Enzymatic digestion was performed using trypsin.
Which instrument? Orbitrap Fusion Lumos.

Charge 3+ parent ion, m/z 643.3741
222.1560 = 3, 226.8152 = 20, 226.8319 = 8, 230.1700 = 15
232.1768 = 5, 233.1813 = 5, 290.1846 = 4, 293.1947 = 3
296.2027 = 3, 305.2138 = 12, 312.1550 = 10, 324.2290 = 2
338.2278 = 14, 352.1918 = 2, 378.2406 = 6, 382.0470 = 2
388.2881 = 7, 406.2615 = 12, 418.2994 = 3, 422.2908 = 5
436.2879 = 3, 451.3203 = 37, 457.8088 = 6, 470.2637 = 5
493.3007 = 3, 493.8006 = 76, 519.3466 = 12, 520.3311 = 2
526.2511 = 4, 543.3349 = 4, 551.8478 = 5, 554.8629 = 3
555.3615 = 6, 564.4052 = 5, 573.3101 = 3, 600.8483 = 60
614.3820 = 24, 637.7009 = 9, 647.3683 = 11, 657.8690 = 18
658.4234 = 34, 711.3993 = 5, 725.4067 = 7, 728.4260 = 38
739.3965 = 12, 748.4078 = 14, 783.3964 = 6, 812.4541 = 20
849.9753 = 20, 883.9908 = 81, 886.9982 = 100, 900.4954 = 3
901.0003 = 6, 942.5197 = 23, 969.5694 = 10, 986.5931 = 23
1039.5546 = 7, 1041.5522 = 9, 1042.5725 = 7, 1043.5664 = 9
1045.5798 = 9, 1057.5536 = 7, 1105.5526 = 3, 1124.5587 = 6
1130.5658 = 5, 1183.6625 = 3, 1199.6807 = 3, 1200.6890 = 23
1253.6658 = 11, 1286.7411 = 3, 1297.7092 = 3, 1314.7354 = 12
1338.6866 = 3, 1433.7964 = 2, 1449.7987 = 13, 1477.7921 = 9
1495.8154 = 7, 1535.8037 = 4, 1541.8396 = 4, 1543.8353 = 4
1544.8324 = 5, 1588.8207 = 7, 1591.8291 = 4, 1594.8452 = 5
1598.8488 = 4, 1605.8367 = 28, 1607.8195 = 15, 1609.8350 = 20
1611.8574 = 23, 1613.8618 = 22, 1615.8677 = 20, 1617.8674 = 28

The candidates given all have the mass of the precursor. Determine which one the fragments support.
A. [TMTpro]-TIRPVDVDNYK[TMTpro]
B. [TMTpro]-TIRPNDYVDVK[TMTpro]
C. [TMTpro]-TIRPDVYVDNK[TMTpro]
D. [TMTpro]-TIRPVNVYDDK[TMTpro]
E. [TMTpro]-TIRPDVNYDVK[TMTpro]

[TMTpro]-TIRPVDVDNYK[TMTpro], option A. Match counts for b and y ions: 19 for A, 8 for B, 10 for C, 10 for D and 10 for E.

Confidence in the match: 99%
Explained peaks:
305.2138 → cleaved tag
312.1550 → int(PVD)
338.2278 → b3^2+
378.2406 → b4-17^2+
406.2615 → b1
436.2879 → b5^2+
451.3203 → y1
493.8006 → b6^2+
519.3466 → b2
526.2511 → int(PVDVD)
543.3349 → b7^2+
600.8483 → b8^2+
614.3820 → y2
637.7009 → precursor-17^3+
657.8690 → b9^2+
658.4234 → b3-17
711.3993 → y3-17
728.4260 → y3
739.3965 → b10^2+
942.5197 → y5
969.5694 → b6-17
986.5931 → b6
1057.5536 → y6
1183.6625 → b8-17
1200.6890 → b8
1253.6658 → y8
1286.7411 → a9
1297.7092 → b9-17
1314.7354 → b9
1449.7987 → a10
1477.7921 → b10